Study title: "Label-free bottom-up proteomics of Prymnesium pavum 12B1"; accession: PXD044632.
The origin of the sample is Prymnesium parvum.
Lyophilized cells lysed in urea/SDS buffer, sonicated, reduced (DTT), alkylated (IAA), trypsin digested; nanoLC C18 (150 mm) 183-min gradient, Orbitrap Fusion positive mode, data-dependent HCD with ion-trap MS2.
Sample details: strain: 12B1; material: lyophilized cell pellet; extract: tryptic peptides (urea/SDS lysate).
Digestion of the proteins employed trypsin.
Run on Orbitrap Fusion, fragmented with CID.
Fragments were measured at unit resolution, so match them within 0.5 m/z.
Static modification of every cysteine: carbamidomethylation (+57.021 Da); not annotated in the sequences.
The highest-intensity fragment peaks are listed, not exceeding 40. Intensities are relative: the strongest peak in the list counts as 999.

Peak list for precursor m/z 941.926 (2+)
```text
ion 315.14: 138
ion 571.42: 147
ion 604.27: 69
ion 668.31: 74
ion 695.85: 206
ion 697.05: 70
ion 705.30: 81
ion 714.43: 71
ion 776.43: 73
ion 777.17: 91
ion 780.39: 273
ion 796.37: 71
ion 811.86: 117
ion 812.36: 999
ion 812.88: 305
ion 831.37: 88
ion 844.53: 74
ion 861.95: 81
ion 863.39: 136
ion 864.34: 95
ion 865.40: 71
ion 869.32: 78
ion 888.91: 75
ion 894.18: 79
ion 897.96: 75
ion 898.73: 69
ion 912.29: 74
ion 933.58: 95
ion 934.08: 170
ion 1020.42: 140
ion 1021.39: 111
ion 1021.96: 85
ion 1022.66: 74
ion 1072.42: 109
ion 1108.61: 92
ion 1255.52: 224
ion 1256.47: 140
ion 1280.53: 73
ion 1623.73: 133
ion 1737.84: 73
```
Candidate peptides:
1) FLPEAAM(ox)SPDGM(ox)NTLEK, 90%
Molecular formula: C80H127N19O29S2
Share of listed intensity explained: 31%
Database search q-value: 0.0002
From protein: Glucose-methanol-choline oxidoreductase N-terminal domain-containing protein (AB1Y20_016474, A0AB34IGA6)
Residues: 414-430
Precursor neutral mass: 1881.837 Da
Order not shown by the fragments: F1-L2, P3-M7, P9-M12, N13-K17
Interpreted peaks:
* 812.36 = y15 2+
* 1020.42 = y9
* 863.39 = b8
* 1021.39 = y9 M+1
* 864.34 = b8 M+1
* 776.43 = b7
* 604.27 = y5